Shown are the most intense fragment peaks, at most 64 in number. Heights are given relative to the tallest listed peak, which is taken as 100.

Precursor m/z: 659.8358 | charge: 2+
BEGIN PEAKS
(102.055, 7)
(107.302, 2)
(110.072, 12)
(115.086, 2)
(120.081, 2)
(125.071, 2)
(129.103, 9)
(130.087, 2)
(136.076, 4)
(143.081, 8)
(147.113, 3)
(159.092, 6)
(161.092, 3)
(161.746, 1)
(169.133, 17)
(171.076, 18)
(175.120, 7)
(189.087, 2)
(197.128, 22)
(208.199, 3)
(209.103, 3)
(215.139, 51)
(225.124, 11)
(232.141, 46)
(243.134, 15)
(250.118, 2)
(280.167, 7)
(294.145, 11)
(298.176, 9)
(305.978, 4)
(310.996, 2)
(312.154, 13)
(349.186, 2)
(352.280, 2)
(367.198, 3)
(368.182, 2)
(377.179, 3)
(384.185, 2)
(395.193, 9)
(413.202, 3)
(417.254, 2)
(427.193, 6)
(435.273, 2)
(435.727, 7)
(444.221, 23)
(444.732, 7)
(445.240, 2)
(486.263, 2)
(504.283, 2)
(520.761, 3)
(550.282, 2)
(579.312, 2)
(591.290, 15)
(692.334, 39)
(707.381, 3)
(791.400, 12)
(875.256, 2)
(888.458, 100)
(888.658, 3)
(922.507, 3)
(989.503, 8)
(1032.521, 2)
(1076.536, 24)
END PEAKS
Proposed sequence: ELSTPVTFPDGR
ID confidence: high, 99%
Formula: C58H91N15O20
Theoretical neutral mass: 1317.6565 Da
Explained intensity: 79%
Cleavages seen: 9 of 11
Residues whose order the peaks leave open: E1-L2, P9-D10
Fragment ions: 175.120 y1, 232.141 y2, 444.221 y4, 591.290 y5, 692.334 y6, 791.400 y7, 888.458 y8, 444.732 y8^2+, 989.503 y9, 1076.536 y10, 243.134 b2, 427.193 y4-17, 435.727 y8-18^2+, 225.124 b2-18, 312.154 b3-18, 413.202 b4-18, 102.055 a1, 215.139 a2, 161.092 int. ST-28, 169.133 int. PV-28, 171.076 int. ST-18, 189.087 int. ST, 197.128 int. PV, 280.167 int. TPV-18, 298.176 int. TPV, 120.081 Imm-F

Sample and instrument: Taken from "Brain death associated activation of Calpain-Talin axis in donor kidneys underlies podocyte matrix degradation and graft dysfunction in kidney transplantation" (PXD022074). This sample is of Homo sapiens origin. Sample details: run type: fraction series; material: kidney cortex biopsy, pooled; fraction: gel slice 13. Proteins were cut into peptides with trypsin. These spectra were measured on Q Exactive HF.